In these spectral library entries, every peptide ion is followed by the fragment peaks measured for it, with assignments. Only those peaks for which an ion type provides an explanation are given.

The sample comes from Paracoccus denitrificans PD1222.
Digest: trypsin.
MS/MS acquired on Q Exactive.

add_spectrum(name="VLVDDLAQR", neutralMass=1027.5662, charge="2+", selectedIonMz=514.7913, msms={72.082: (100, "immonium V"), 84.045: (3, "immonium Q-NH3"), 86.097: (99, "immonium L/I"), 101.072: (3, "immonium Q"), 112.087: (3, "immonium R-NH3"), 158.093: (3, "y1-NH3"), 175.119: (26, "y1"), 185.165: (92, "a2"), 213.160: (49, "b2"), 286.151: (2, "y2-NH3"), 303.176: (2, "y2"), 330.132: (2, "internal VDD"), 374.213: (6, "y3"), 487.299: (19, "y4"), 602.325: (20, "y5"), 717.352: (32, "y6"), 816.422: (52, "y7"), 929.511: (5, "y8")})
Match confidence: secure, 99%

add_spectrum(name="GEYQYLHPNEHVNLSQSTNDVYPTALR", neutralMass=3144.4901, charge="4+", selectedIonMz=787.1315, msms={216.098: (3, "internal SQ"), 230.078: (6, "internal ND"), 244.094: (16, "internal NE"), 279.174: (17, "y5++"), 292.129: (6, "internal YQ"), 331.126: (3, "internal TND"), 350.136: (3, "b3"), 359.240: (3, "y3"), 360.705: (8, "y6++"), 418.158: (2, "internal STND"), 460.289: (12, "y4"), 540.319: (3, "y5-NH3"), 557.341: (100, "y5"), 720.405: (74, "y6"), 754.348: (3, "b6"), 791.357: (3, "b13++"), 819.469: (12, "y7"), 847.903: (3, "b14++"), 863.407: (2, "a7"), 882.898: (3, "b15-NH3++"), 891.409: (11, "b7"), 934.499: (7, "y8"), 946.448: (2, "b16-H2O++"), 946.939: (7, "b16-NH3++"), 955.454: (3, "b16++"), 989.966: (3, "b17-H2O++"), 998.954: (3, "b17++"), 1048.542: (7, "y9"), 1155.510: (2, "b20-NH3++"), 1164.023: (8, "b20++"), 1164.525: (13, "b20++ M+1"), 1467.660: (5, "b12"), 1694.810: (2, "b14")})
Match confidence: secure, 99%

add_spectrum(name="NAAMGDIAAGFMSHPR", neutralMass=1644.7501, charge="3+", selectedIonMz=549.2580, msms={120.081: (97, "immonium F"), 158.093: (100, "a2"), 169.061: (15, "b2-NH3"), 175.119: (41, "y1"), 186.088: (86, "b2"), 240.100: (9, "b3-NH3"), 257.126: (39, "b3"), 272.172: (40, "y2"), 286.140: (19, "internal GDI"), 304.096: (33, "internal MGD"), 357.177: (15, "internal GDIA"), 375.132: (20, "internal AMGD"), 409.231: (7, "y3"), 496.262: (42, "y4"), 627.302: (30, "y5"), 774.369: (18, "y6"), 831.395: (86, "y7"), 902.430: (81, "y8"), 973.470: (71, "y9")})
Match confidence: secure, 99%

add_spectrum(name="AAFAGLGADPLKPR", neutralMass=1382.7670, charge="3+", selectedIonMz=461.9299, msms={101.072: (2, "internal AG-CO"), 115.087: (21, "a2"), 120.081: (100, "immonium F"), 129.066: (4, "internal AG"), 143.082: (15, "b2"), 143.118: (15, "internal GL-CO"), 171.113: (8, "internal GL"), 175.119: (3, "y1"), 183.149: (3, "internal PL-CO"), 191.118: (21, "internal AF-CO"), 211.145: (2, "internal PL"), 219.113: (14, "internal AF"), 228.135: (6, "internal GLG"), 242.151: (3, "internal AGL"), 244.093: (4, "internal GAD"), 272.172: (13, "y2"), 276.134: (10, "internal FAG"), 290.150: (11, "b3"), 299.172: (3, "internal AGLG"), 305.706: (17, "y5++"), 339.240: (3, "internal PLK"), 357.177: (3, "internal LGAD"), 363.218: (4, "y6++"), 398.738: (2, "y7++"), 400.268: (6, "y3"), 427.248: (20, "y8++"), 483.791: (7, "y9++"), 512.302: (21, "y10++"), 547.820: (13, "y11++"), 593.377: (1, "y5-NH3"), 610.404: (50, "y5"), 621.355: (3, "y12++"), 708.398: (2, "y6-NH3"), 725.430: (8, "y6"), 796.468: (4, "y7"), 853.490: (21, "y8"), 966.572: (1, "y9"), 1023.591: (4, "y10")})
Match confidence: secure, 99%

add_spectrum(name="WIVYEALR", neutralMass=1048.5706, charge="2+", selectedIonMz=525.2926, msms={84.045: (9, "immonium E-H2O"), 86.097: (100, "immonium L/I"), 102.056: (10, "immonium E"), 136.076: (15, "immonium Y"), 158.094: (4, "y1-NH3"), 159.092: (32, "immonium W"), 175.119: (58, "y1"), 272.176: (94, "a2"), 300.171: (17, "b2"), 359.241: (10, "y3"), 488.287: (5, "y4"), 651.348: (29, "y5"), 750.416: (77, "y6"), 863.496: (16, "y7")})
Match confidence: secure, 99%